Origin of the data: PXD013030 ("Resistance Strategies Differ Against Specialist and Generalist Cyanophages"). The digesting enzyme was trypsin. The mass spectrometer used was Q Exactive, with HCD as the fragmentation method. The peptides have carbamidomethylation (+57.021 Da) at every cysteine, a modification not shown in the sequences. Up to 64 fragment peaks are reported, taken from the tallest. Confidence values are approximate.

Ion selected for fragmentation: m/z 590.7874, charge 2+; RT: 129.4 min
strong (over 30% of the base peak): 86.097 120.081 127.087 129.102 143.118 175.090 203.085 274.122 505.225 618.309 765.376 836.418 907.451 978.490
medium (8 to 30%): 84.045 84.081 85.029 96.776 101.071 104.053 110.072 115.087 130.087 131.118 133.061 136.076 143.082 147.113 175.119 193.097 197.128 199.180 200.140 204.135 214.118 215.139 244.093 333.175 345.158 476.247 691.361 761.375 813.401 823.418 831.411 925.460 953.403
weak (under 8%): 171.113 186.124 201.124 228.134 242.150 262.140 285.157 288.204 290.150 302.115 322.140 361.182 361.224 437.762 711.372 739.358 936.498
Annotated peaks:
147.113: y1 +K
262.140: y2 +D
333.175: y3 +A
505.225: y5 +GD
618.309: y6 +L
765.376: y7 +F
836.418: y8 +A
907.451: y9 +A
978.490: y10 +A
203.085: b2 +AM
274.122: b3 +A
345.158: b4 +A
129.102: y1-18
130.087: y1-17
175.090: a2
115.087: internal AA-28
143.082: internal AA
143.118: internal LG-28
171.113: internal LG
214.118: internal AAA
244.093: internal GDA
290.150: internal AAF
84.081: imm(K-17)
86.097: imm(L/I)
104.053: imm(M)
120.081: imm(F)
Hits:
- AMAAAFLGDADK (confident)
Modified residues: none; Theoretical neutral mass: 1179.5594 Da; Intensity explained: 67%; Bond coverage: 9 of 11; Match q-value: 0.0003; Order taken from the database: A1-M2, G8-D9